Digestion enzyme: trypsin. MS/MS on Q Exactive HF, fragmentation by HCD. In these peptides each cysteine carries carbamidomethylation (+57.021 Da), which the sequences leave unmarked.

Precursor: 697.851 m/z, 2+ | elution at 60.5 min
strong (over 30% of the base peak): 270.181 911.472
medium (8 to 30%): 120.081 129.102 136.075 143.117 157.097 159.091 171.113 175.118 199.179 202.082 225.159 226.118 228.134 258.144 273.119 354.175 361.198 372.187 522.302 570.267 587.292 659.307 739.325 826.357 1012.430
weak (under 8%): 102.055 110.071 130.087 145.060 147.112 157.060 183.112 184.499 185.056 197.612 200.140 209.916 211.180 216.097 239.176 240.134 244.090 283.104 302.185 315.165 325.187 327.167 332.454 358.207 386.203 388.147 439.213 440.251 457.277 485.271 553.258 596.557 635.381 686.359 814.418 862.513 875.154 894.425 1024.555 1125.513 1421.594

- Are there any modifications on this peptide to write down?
  Modifications to report: none.

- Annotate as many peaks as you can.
  y1 +K = 147.112, y3 +YE = 439.213, y4 +N = 553.258, y6 +GE = 739.325, y7 +S = 826.357, y8 +W = 1012.430, y9 +L = 1125.513, b2 +GV = 157.097, b3 +I = 270.181, y1-NH3 = 130.087, y2-H2O = 258.144, a2 = 129.102, int SGEN = 388.147, imm E = 102.055, imm Y = 136.075, imm W = 159.091

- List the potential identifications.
  #1 GVILWSGENYEK [0.99]
Probable second peptide in the scan: VASNIPQVPEWR (2+), giving b2 = 171.113, y1 = 175.118, y2 = 361.198, b4 = 372.187, b5 = 485.271, y4 = 587.292, y5 = 686.359, y6 = 814.418, y7 = 911.472, y8 = 1024.555